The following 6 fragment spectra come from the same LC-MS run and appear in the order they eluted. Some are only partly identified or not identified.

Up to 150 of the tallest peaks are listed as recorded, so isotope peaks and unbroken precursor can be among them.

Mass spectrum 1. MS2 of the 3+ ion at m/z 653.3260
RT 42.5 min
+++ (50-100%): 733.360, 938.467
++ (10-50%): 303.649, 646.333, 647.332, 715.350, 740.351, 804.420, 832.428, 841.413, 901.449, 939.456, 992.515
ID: FRGDGISVSTPTGSTAYNK 0.90
Precursor error: +1.0 ppm
Observed mass: 1956.956 Da
Peak assignments:
646.33	b6
647.33	b6 M+1
715.35	b7-H2O
733.36	b7
740.35	y7
832.43	b8
841.41	y8
901.45	b9-H2O
938.47	y9

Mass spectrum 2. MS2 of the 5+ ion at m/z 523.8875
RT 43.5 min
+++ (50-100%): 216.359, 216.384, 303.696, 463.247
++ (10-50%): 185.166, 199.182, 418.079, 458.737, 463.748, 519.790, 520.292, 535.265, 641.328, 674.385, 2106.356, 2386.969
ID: IVKDNQIHM[+15.9949]ANLAIIGGHSVNGVAK 0.60
Observed mass: 2614.401 Da
Peak assignments:
185.17	a2
463.25	y10++
463.75	y10++ M+1
519.79	y11++
520.29	y11++ M+1
674.39	y7

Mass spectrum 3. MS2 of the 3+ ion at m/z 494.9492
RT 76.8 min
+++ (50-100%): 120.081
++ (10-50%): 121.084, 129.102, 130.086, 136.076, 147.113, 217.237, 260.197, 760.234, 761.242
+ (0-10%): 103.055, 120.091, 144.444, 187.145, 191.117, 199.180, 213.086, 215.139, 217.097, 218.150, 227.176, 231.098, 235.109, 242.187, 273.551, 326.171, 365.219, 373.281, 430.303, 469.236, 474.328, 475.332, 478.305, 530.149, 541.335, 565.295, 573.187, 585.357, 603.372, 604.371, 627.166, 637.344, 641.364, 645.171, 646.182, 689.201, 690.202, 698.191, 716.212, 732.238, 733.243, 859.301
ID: IIKPDGAFYIFAK 0.99
Precursor error: -1.7 ppm
Observed mass: 1481.826 Da
Peak assignments:
120.08	imm(F)
121.08	imm(F) M+1
129.10	y1-H2O
130.09	y1-NH3
136.08	imm(Y)
147.11	y1
199.18	a2
213.09	int(PD)
218.15	y2
227.18	b2
242.19	int(IK)
365.22	y3
478.31	y4
641.36	y5

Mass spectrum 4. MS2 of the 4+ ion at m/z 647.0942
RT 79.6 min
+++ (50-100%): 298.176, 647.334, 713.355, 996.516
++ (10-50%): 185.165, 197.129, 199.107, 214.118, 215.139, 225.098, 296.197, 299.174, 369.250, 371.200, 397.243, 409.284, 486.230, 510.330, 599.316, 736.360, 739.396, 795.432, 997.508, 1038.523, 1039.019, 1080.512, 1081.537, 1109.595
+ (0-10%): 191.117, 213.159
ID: TPVVLSGTVDLEHQLPSVNIDHSK 0.90
Precursor error: -0.8 ppm
Observed mass: 2584.348 Da
Peak assignments:
185.17	int(VL-CO)
197.13	int(PV)
199.11	b2
213.16	int(VL)
214.12	int(VN)
225.10	int(HS)
296.20	int(PVV)
298.18	b3
369.25	a4
371.20	y3
397.24	b4
409.28	int(PVVL)
486.23	y4
510.33	b5
599.32	y5
713.36	y6
795.43	b15++
996.52	y9
1038.52	y19++
1039.02	y19++ M+1
1109.60	y10

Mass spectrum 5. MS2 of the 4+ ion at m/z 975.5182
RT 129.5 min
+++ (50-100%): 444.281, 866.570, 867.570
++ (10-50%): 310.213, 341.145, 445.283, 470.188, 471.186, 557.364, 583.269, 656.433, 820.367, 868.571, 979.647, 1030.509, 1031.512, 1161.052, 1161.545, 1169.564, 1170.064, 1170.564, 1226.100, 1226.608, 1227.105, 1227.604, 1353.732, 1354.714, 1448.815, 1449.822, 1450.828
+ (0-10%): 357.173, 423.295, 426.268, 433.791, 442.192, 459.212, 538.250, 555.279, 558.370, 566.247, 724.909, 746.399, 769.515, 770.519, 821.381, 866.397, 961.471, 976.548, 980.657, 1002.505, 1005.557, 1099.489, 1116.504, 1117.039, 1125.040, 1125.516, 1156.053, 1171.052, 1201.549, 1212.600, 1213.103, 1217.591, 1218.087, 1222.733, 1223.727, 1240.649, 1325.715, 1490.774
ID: QRYWGEPIPIIHWEDGTSTALPENELPLVLPVTK 0.90
Precursor error: +3.4 ppm
Observed mass: 3898.044 Da
Peak assignments:
310.21	int(PLV)
341.15	int(PEN)
357.17	int(NEL)
423.30	int(LPLV)
426.27	y4-H2O
433.79	y8++
444.28	y4
445.28	y4 M+1
459.21	b7++
470.19	int(PENE)
555.28	b9-H2O++
557.36	y5
558.37	y5 M+1
583.27	int(PENEL)
656.43	y6
724.91	y13++
769.52	y7
820.37	b6
866.57	y8
867.57	y8 M+1
868.57	y8 M+2
979.65	y9
980.66	y9 M+1
1030.51	b8
1031.51	b8 M+1
1125.04	b19-H2O++
1125.52	b19-NH3++
1161.05	b20-NH3++
1161.55	b20-NH3++ M+1
1169.56	b20++
1170.06	b20++ M+1
1170.56	b20++ M+2
1217.59	b21-NH3++
1218.09	b21-NH3++ M+1
1222.73	y11
1223.73	y11 M+1
1226.10	b21++
1226.61	b21++ M+1
1227.11	b21++ M+2
1227.60	b21++ M+3
1240.65	b10
1353.73	b11
1448.82	y13
1449.82	y13 M+1
1450.83	y13 M+2
1490.77	b12

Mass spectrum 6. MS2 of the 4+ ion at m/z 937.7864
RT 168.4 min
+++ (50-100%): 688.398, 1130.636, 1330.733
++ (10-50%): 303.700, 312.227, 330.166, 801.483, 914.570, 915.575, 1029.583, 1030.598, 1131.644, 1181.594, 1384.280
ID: LVVLDTIDLPEEKLIDKIEQISITDLISEAIIR 0.60
Observed mass: 3747.116 Da
Peak assignments:
312.23	b3
330.17	int(LDT)
688.40	y6
801.48	y7
914.57	y8
915.58	y8 M+1
1029.58	y9
1130.64	y10
1131.64	y10 M+1
1330.73	y12

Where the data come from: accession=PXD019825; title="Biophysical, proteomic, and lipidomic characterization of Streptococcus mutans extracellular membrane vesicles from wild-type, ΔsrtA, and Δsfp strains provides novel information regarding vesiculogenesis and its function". The sample was obtained from Streptococcus mutans serotype C. Recorded for this sample: material: cytoplasmic membrane; medium: Terleckyj defined medium; genotype: sfp deletion. Digestion was done with trypsin. Tandem mass spectra were obtained on Q Exactive HF.